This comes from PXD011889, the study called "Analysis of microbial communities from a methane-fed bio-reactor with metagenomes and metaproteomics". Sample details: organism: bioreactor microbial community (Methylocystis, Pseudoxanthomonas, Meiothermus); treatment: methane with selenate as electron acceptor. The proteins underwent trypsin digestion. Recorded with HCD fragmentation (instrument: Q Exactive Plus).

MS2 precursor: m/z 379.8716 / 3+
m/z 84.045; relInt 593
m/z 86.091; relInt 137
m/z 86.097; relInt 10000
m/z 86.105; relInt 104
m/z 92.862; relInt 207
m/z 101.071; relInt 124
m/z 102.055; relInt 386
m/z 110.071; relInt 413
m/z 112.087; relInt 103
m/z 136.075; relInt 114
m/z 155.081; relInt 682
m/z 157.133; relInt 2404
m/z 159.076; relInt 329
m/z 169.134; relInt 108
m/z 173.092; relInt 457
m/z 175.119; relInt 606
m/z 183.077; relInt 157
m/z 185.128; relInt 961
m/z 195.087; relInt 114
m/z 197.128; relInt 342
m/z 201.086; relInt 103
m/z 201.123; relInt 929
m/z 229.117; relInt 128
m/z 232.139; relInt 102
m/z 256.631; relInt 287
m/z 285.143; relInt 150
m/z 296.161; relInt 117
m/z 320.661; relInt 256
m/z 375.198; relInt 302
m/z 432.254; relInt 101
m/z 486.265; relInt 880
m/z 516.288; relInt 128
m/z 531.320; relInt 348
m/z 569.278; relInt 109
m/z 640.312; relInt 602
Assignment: EAIAIAGHAER
Certainty: 98%
PTMs: none; Calculated mass: 1136.5938 Da; Precursor error: -0.7 ppm; Matched intensity: 79%; Bonds covered: 6 of 10; Residues whose order the peaks leave open: E1-A2, I3-I5, A9-E10
Marked peaks: immonium E-H2O 84.05, immonium L/I 86.10, a1+ 102.06, immonium H 110.07, immonium R-NH3 112.09, int(AI-CO) 157.13, a2+ 173.09, y1+ 175.12, b2-H2O+ 183.08, int(AI) 185.13, int(GH) 195.09, b2+ 201.09, y4++ 256.63, y5++ 285.14, b3-H2O+ 296.16, y6++ 320.66, y3+ 375.20, y5+ 569.28, y6+ 640.31